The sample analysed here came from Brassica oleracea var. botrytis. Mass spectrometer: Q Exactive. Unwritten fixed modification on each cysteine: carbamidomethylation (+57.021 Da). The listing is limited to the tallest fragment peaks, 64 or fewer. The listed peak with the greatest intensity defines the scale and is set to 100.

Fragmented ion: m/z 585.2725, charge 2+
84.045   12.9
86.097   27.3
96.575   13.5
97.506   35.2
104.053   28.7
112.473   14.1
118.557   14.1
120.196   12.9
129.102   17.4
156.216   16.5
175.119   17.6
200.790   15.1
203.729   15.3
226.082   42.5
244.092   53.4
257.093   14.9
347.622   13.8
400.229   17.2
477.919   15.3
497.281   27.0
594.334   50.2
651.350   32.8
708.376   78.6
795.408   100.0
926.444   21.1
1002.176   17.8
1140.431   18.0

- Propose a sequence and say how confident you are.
  ENM[+15.9949]AGGPPPQR (99%)

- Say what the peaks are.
  175.119 y1 | 400.229 y3 | 497.281 y4 | 594.334 y5 | 651.350 y6 | 708.376 y7 | 926.444 y9 | 244.092 b2 | 226.082 b2-H2O | 84.045 imm(E-H2O) | 104.053 imm(M)

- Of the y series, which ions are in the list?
  y1, y3, y4, y5, y6, y7 and y9.